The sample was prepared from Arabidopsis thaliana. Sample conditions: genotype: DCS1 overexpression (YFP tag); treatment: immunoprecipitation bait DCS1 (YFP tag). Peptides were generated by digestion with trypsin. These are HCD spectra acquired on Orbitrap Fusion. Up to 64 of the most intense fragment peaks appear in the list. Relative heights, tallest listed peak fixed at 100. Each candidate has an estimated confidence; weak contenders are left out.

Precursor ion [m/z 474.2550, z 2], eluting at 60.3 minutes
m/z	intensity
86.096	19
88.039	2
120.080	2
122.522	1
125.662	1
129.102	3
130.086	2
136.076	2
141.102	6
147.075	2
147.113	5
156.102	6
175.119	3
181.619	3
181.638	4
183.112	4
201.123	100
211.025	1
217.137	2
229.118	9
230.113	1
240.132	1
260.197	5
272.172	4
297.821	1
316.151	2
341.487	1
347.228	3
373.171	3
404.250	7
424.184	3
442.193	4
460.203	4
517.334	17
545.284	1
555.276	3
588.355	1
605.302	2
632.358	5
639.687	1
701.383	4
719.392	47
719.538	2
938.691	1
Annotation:
ion	m/z
y(1)	147.113
y(2)	260.197
y(3)	347.228
y(4)	404.250
y(5)	517.334
y(6)	632.358
y(7)	719.392
b(2)	229.118
b(3)	316.151
y(1)-H2O	129.102
y(1)-NH3	130.086
y(7)-H2O	701.383
a(1)	88.039
a(2)	201.123
int SDLG	373.171
imm(L/I)	86.096
Top hit: DISDLGSLK [confident, 99%]
PTMs: none
Elemental formula: C40H70N10O16
Calculated mass: 946.4971 Da
Precursor mass error: -1.8 ppm